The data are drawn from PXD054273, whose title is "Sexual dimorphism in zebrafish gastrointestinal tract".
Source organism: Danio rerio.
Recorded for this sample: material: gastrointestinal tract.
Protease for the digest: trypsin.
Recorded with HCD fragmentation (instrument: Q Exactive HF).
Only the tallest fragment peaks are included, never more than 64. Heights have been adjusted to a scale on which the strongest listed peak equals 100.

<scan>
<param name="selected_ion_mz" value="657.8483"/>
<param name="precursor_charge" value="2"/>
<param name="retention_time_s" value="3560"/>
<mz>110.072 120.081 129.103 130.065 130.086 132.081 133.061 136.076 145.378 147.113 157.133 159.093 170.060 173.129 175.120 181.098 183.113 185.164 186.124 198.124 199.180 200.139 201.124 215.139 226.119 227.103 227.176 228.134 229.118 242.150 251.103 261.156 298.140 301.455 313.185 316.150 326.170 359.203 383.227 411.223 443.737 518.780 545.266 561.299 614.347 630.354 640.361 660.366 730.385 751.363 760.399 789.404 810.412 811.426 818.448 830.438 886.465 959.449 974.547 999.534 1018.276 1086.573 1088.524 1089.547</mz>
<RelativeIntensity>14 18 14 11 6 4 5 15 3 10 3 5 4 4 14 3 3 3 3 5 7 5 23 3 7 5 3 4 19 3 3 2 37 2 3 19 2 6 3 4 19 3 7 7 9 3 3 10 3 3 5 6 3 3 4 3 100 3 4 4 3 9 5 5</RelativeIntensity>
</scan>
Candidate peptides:
* DLSLPEVSVAER - almost certain, 99%
Mods: none; Theoretical neutral mass: 1313.6827 Da; Mass error: -0.5 ppm; Share of listed intensity explained: 52%
Identified fragments: y1 (175.120), a2 (201.124), internal PE (227.103), b2 (229.118), b3-H2O (298.140), b3 (316.150), internal PEV (326.170), b4-H2O (411.223), y8++ (443.737), y5 (561.299), y6 (660.366), y7 (789.404), y8 (886.465), y9 (999.534), y10 (1086.573)